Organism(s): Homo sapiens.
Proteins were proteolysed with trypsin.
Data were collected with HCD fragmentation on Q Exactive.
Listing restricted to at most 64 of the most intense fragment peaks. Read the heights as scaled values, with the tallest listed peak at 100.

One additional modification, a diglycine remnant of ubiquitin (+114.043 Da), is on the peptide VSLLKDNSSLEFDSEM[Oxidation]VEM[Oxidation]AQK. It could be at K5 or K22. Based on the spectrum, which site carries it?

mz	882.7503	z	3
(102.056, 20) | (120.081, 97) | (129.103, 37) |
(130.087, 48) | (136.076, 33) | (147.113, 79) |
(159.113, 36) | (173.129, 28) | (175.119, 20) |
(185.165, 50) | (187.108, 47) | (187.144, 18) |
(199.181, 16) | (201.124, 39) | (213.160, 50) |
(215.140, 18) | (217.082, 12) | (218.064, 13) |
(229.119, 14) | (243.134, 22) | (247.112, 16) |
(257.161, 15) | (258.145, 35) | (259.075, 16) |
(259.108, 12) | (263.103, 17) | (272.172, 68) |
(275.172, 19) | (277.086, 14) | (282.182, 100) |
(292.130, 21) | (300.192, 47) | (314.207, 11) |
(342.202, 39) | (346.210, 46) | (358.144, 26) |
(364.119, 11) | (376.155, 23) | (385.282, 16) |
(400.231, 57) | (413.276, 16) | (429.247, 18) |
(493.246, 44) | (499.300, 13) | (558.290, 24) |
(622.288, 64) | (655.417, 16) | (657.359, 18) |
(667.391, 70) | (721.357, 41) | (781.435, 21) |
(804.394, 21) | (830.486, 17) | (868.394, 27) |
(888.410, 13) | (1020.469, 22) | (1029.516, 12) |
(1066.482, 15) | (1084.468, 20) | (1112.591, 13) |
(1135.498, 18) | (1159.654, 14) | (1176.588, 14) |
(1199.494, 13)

A modification at K5 accounts for y1 at 147.113, y3 at 346.210 and y5 at 622.288, whereas one at K22 does not. The location is K5: VSLLK[GG]DNSSLEFDSEM[Oxidation]VEM[Oxidation]AQK.

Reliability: 99%
Peak assignments: 102.056 (imm. E), 120.081 (imm. F), 129.103 (y1-H2O), 130.087 (y1-NH3), 147.113 (y1), 159.113 (a2), 173.129 (internal-SL-CO), 187.108 (b2), 201.124 (internal-SL), 215.140 (internal-LE-CO), 217.082 (internal-SE), 229.119 (internal-VE), 243.134 (internal-LE), 247.112 (internal-M[Oxidation]V), 257.161 (y2-H2O), 258.145 (y2-NH3), 259.075 (internal-EM[Oxidation]-H2O), 263.103 (internal-FD), 275.172 (y2), 277.086 (internal-EM[Oxidation]), 282.182 (b3-H2O), 300.192 (b3), 314.207 (internal-SLL), 346.210 (y3), 358.144 (internal-EM[Oxidation]V-H2O), 364.119 (internal-SEM[Oxidation]), 376.155 (internal-EM[Oxidation]V), 385.282 (a4), 413.276 (b4), 429.247 (y4-CH4SO), 493.246 (y4), 558.290 (y5-CH4SO), 622.288 (y5), 655.417 (b5), 657.359 (y6-CH4SO), 721.357 (y6), 804.394 (y7-CH4SO), 868.394 (y7), 1020.469 (y9-CH4SO), 1084.468 (y9), 1135.498 (y10-CH4SO), 1199.494 (y10)